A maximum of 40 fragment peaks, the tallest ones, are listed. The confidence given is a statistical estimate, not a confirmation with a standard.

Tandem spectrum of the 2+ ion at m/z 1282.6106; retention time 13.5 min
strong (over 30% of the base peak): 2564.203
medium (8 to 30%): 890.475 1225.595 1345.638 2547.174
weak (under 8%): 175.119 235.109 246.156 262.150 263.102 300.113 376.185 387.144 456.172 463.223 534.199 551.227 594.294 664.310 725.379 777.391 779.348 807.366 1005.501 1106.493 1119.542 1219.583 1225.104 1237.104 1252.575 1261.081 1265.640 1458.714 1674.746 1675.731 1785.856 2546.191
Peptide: DFLSC[Carbamidomethyl]RPTEIPENDILLC[Carbamidomethyl]ESR
Probability: 0.99
Chemical formula: C108H174N30O38S2
Theoretical neutral mass: 2563.2047 Da
Mass error: +0.8 ppm
Explained intensity: 76%
Bond coverage: 15 of 20
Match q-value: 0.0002
Neutral mass: 2563.207 Da
Order not shown by the fragments: C5-R6, P7-E9, P11-E12, C18-E19
Peak labels:
- 2564.203: parent
- 890.475: y7
- 1345.638: y11
- 1219.583: b10
- 262.150: y2
- 1106.493: b9
- 1785.856: y15
- 1225.104: y20^2
- 175.119: y1
- 779.348: b6
- 1458.714: y12
- 456.172: int(PEND)
- 1674.746: b14
- 263.102: b2
- 664.310: y5
- 1119.542: y9
- 551.227: y4
- 235.109: a2
- 534.199: y4-NH3
- 376.185: b3
- 777.391: y6
- 463.223: b4
- 1005.501: y8

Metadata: For digestion, trypsin was used. Tandem mass spectra were obtained on Orbitrap Fusion Lumos.